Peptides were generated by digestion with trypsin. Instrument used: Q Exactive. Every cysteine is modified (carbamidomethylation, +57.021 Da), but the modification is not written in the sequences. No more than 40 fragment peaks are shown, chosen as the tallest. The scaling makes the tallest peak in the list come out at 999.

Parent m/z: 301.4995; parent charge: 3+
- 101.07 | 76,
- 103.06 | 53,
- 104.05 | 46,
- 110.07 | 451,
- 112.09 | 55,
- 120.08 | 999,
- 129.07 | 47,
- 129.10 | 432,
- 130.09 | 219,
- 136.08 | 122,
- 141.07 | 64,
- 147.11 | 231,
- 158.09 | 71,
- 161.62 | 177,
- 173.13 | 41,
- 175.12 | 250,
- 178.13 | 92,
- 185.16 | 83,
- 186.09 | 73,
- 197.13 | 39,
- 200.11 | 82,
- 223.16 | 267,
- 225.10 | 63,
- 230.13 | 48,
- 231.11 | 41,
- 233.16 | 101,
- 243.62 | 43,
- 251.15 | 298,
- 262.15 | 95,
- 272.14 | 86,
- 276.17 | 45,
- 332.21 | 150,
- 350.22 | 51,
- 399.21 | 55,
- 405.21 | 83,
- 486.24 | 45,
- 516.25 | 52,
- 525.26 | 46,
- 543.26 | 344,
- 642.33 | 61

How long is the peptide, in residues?
8 residues in total.

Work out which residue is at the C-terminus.
The residue is arginine (R).

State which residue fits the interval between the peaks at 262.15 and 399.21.
Gap 137.06: histidine (H), residue mass 137.06.

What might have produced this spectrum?
  FIVGSHSR: 0.99

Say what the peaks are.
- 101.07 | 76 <n/a>,
- 103.06 | 53 <n/a>,
- 104.05 | 46 <n/a>,
- 110.07 | 451 <immonium H>,
- 112.09 | 55 <immonium R-NH3>,
- 120.08 | 999 <immonium F>,
- 129.07 | 47 <n/a>,
- 129.10 | 432 <n/a>,
- 130.09 | 219 <n/a>,
- 136.08 | 122 <n/a>,
- 141.07 | 64 <n/a>,
- 147.11 | 231 <n/a>,
- 158.09 | 71 <y1-NH3>,
- 161.62 | 177 <n/a>,
- 173.13 | 41 <n/a>,
- 175.12 | 250 <y1>,
- 178.13 | 92 <n/a>,
- 185.16 | 83 <n/a>,
- 186.09 | 73 <n/a>,
- 197.13 | 39 <n/a>,
- 200.11 | 82 <y3(2+)>,
- 223.16 | 267 <n/a>,
- 225.10 | 63 <int. SH>,
- 230.13 | 48 <n/a>,
- 231.11 | 41 <n/a>,
- 233.16 | 101 <a2>,
- 243.62 | 43 <y4(2+)>,
- 251.15 | 298 <n/a>,
- 262.15 | 95 <y2>,
- 272.14 | 86 <y5(2+)>,
- 276.17 | 45 <n/a>,
- 332.21 | 150 <n/a>,
- 350.22 | 51 <n/a>,
- 399.21 | 55 <y3>,
- 405.21 | 83 <n/a>,
- 486.24 | 45 <y4>,
- 516.25 | 52 <n/a>,
- 525.26 | 46 <y5-H2O>,
- 543.26 | 344 <y5>,
- 642.33 | 61 <y6>